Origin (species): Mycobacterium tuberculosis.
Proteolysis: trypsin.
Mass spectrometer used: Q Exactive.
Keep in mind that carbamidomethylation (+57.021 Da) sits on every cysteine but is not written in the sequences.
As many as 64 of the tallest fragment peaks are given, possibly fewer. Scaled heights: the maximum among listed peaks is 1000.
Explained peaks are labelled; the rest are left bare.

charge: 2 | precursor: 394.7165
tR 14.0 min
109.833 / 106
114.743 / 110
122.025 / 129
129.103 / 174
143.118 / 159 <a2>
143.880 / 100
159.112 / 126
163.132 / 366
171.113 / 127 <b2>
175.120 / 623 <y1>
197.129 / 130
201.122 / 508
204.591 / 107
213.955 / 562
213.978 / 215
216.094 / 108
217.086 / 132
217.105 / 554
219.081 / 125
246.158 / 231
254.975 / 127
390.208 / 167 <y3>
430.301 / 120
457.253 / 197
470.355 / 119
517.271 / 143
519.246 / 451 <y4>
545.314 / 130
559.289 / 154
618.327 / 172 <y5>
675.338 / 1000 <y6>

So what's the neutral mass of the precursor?
787.418 Da, found by subtracting 1.00728 from the m/z and multiplying the difference by 2.

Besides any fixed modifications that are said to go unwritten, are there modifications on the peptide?
Modifications to report: none.

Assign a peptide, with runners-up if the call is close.
LGVENTR [near certain]

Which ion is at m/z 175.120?
m/z 175.120 corresponds to y1, i.e. the last residue (R), charge 1+.

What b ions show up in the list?
b2.